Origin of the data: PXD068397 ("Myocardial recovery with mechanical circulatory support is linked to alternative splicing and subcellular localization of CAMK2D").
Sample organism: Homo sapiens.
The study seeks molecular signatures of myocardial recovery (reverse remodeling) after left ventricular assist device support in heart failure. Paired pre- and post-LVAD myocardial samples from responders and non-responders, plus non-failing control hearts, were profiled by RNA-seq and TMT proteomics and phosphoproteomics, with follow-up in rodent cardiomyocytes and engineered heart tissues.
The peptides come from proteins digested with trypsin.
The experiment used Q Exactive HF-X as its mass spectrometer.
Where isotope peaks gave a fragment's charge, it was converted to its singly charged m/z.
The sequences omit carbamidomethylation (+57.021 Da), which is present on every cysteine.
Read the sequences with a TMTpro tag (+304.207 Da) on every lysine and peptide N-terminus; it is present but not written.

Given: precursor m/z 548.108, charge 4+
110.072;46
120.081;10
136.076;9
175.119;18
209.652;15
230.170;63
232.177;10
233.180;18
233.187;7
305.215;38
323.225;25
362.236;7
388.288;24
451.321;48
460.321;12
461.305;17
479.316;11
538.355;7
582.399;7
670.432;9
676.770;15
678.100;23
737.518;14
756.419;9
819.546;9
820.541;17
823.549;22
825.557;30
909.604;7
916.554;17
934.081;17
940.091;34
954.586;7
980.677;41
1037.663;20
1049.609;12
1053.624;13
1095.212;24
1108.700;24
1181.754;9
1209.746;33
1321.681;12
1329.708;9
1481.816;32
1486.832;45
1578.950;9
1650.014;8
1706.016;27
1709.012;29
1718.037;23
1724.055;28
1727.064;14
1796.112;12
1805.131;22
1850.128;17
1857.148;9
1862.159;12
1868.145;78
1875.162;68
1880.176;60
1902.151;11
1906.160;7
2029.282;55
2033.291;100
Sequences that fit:
#1 KATGAATPKK | highly likely
Mods: only the fixed ones
Elemental formula: C74[13C]28H177N17[15N]8O25
Share of listed intensity explained: 17%
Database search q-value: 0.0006
Protein match: Histone H1.4 (H1-4, P10412)
Protein positions: 140-149
Observed mass: 2188.403 Da
Annotated peaks: intact tag (305.215); y_1 (451.321); b_1 (737.518); b_3 (909.604); y_3 (980.677); b_5 (1037.663); precursor^2+ (1095.212); b_6 (1108.700); a_7 (1181.754); b_7 (1209.746)